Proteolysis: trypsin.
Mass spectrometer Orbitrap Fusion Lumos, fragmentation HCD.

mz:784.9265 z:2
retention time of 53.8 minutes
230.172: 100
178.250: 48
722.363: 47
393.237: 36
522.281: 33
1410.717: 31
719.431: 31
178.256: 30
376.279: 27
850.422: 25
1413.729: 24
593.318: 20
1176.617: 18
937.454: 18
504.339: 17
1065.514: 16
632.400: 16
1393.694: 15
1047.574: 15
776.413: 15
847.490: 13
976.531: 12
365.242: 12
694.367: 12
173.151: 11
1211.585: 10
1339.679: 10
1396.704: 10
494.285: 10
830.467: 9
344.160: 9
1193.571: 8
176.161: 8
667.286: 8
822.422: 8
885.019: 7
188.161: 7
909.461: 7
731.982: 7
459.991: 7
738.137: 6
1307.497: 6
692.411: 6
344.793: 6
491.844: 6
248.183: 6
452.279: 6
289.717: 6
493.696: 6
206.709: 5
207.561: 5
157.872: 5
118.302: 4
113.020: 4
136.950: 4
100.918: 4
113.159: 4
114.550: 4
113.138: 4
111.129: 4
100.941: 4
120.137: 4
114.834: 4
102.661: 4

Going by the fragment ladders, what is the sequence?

The precursor, m/z 784.9265 with charge state 2+, has neutral mass 1567.838 Da.

Reading the y ions from the C-terminus, with water plus a proton (19.018) as the start:
y1 376.279: +357.261 = K(+229.16)
y2 504.339: +128.060 = Q
y3 632.400: +128.061 = Q
y4 719.431: +87.031 = S
y5 847.490: +128.059 = Q
y6 976.531: +129.041 = E
y7 1047.574: +71.043 = A
y8 1176.617: +129.043 = E
The whole peptide (MH+) lies 392.23 above the last y ion, matching Y with the terminal +229.16

b series | from N-terminus | start H+ (1.007):
b1 393.237: +392.230 = Y with the terminal +229.16
b2 522.281: +129.044 = E
b3 593.318: +71.037 = A
b4 722.363: +129.045 = E
b5 850.422: +128.059 = Q
b6 937.454: +87.032 = S
b7 1065.514: +128.060 = Q
b8 1193.571: +128.057 = Q
Final b -> MH+ less water: 357.26 = K(+229.16)

Answer: the peptide is (+229.16)-YEAEQSQQK(+229.16), with calculated mass 1567.825 Da.

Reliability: secure
Assigned peaks: 230.17 (cleaved tag) | 344.16 (int(QSQ)) | 365.24 (a1) | 376.28 (y1) | 393.24 (b1) | 494.29 (a2) | 504.34 (y2) | 522.28 (b2) | 593.32 (b3) | 632.40 (y3) | 694.37 (a4) | 719.43 (y4) | 722.36 (b4) | 776.41 (prec-NH3^2) | 822.42 (a5) | 830.47 (y5-NH3) | 847.49 (y5) | 850.42 (b5) | 909.46 (a6) | 937.45 (b6) | 976.53 (y6) | 1047.57 (y7) | 1065.51 (b7) | 1176.62 (y8) | 1193.57 (b8)